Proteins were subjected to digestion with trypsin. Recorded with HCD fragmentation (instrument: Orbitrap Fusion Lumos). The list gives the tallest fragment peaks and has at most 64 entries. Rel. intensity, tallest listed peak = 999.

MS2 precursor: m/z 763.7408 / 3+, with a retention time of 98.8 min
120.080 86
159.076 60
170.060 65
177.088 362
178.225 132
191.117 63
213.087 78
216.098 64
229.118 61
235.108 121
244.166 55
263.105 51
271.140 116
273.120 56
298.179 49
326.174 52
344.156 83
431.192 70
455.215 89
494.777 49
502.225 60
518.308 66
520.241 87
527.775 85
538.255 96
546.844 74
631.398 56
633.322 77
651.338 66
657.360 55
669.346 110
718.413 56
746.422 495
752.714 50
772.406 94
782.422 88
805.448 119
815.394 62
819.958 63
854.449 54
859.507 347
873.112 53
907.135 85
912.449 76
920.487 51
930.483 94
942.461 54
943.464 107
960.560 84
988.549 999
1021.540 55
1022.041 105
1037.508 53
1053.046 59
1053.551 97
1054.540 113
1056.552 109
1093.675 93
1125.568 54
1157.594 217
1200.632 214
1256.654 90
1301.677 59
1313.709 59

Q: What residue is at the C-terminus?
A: A (alanine).

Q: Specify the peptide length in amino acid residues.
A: Residues: 21.

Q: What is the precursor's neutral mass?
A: 2288.201 Da, i.e. (m/z − 1.00728) × 3.

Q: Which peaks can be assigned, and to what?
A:
- y2, 177.09
- y6, 520.24
- y7, 633.32
- y13, 1301.68
- b4, 518.31
- b5, 631.40
- b6, 746.42
- b7, 859.51
- b8, 988.55
- b8^2, 494.78
- b10, 1200.63
- b11, 1313.71
- b11^2, 657.36
- b13^2, 772.41
- b18^2, 1021.54
- y2-H2O, 159.08
- y6-H2O, 502.23
- b16-NH3^2, 920.49
- a8, 960.56
- int PD, 213.09
- int SQ, 216.10
- int ID, 229.12
- int SQG, 273.12
- int PDI, 326.17
- int SQGA, 344.16
- int DIEP, 455.22
- int PDIETL, 669.35
- Imm-F, 120.08
- b18^2 13C, 1022.04

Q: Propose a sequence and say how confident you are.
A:
- RFLTIDIEPDIETLLSQGASA - 99%

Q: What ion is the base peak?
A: The ion at m/z 988.549 is b8, corresponding to the first 8 residues (RFLTIDIE), charge 1+.